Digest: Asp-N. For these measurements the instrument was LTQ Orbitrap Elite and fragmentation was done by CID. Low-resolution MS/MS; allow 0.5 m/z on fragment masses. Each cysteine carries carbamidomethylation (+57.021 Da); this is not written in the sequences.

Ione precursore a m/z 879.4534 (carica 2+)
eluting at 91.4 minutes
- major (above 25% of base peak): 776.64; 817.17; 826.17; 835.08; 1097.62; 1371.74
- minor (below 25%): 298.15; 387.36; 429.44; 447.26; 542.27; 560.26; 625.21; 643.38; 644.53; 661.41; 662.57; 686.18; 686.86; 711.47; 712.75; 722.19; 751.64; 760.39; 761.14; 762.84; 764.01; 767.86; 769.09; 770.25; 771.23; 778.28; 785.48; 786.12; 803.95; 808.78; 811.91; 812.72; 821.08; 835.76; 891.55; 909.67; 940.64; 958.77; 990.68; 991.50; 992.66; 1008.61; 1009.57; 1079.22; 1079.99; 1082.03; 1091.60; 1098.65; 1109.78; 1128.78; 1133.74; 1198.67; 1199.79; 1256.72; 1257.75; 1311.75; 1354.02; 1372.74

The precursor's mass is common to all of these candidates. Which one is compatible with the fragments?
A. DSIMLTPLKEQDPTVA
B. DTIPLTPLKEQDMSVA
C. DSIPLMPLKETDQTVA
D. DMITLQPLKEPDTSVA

Final answer: A, DSIMLTPLKEQDPTVA.

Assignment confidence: 99%
Fragment assignments: b3-H2O+ = 298.15; y4+ = 387.36; b4+ = 447.26; b5-H2O+ = 542.27; b5+ = 560.26; b6-H2O+ = 643.38; b6+ = 661.41; b6+ isotope = 662.57; b14-H2O++ = 776.64; b14++ = 785.48; b15-H2O++ = 826.17; b15++ = 835.08; y10+ = 1097.62; y10+ isotope = 1098.65; b10+ = 1128.78; y11+ = 1198.67; y11+ isotope = 1199.79; b11+ = 1256.72; b11+ isotope = 1257.75; y12+ = 1311.75; b12+ = 1371.74; b12+ isotope = 1372.74